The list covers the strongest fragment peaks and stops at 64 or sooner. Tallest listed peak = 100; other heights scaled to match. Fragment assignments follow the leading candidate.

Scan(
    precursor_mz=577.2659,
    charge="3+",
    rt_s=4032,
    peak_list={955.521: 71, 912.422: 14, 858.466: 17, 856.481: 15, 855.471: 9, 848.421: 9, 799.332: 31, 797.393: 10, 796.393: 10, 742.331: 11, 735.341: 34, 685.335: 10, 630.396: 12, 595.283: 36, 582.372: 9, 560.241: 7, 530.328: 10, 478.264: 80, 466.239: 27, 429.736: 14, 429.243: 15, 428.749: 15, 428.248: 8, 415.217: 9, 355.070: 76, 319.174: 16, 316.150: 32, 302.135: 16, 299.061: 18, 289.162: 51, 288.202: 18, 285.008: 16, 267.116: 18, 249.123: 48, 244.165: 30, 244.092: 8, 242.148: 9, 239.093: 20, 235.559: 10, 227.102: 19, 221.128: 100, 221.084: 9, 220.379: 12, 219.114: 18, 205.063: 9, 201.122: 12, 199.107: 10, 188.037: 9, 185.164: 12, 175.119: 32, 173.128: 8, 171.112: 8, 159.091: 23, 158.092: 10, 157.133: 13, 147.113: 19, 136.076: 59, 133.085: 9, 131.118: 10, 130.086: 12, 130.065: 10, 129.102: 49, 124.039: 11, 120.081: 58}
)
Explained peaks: 175.119 [y1 +R] | 319.174 [y3 +SG] | 466.239 [y4 +F] | 595.283 [y5 +E] | 742.331 [y6 +M[Oxidation]] | 799.332 [y7 +G] | 912.422 [y8 +L] | 158.092 [y1-NH3] | 735.341 [y7-CH4SO] | 848.421 [y8-CH4SO] | 120.081 [F immonium] | 159.091 [W immonium]
Best candidate: WTSQDSLLGM[Oxidation]EFSGR
Certainty: 0.99
Also possible: nothing close
Theoretical neutral mass: 1728.7777 Da; Explained intensity: 21%; Backbone bonds with an ion: 7 of 14; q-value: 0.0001; Organism: Homo sapiens; Order taken from the database: W1-L7, S13-G14

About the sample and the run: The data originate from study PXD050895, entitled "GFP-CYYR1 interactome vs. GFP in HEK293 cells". The sample is from Homo sapiens. GFP-Trap pull-down from transfected HEK293 lysates, on-bead trypsin/LysC digestion, C18 StageTip desalting; nanoLC (50 cm C18, 91 min gradient) on Q Exactive HF-X, data-dependent top-20 HCD, label-free quantification. Proteolysis: trypsin. Run on Q Exactive HF-X, fragmented with HCD.